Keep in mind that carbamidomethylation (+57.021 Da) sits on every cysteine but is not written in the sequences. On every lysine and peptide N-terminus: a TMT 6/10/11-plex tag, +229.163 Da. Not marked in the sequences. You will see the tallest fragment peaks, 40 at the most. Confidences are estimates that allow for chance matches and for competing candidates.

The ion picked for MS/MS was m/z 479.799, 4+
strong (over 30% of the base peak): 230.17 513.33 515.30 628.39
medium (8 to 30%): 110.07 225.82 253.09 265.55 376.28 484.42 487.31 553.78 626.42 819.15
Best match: VGEIVLALEHLHK
Match confidence: strong, 90%
Modified residues: only the fixed ones | Elemental formula: C83[13C]8H152N20[15N]2O22 | Calculated mass: 1915.1661 Da | Cleavages seen: 5 of 12 | Protein match: Ribosomal protein S6 kinase alpha-5 (RPS6KA5, O75582) | Position in protein: 158-170 | Protein's organism: Homo sapiens | Observed mass: 1915.167 Da
Assignments: b3+ = 515.30, b4+ = 628.39, y2+ = 513.33, intact tag = 230.17, imm H = 110.07, y3+ = 626.42, y1+ = 376.28, a3+ = 487.31

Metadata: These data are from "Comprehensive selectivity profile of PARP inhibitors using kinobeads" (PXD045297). Sample origin: Homo sapiens. The sample: material: lysate mix of HEK293, K-562, HepG2 cells and placenta; method: kinobeads pull-down, TMT labelled. The protein sample was treated with trypsin for digestion.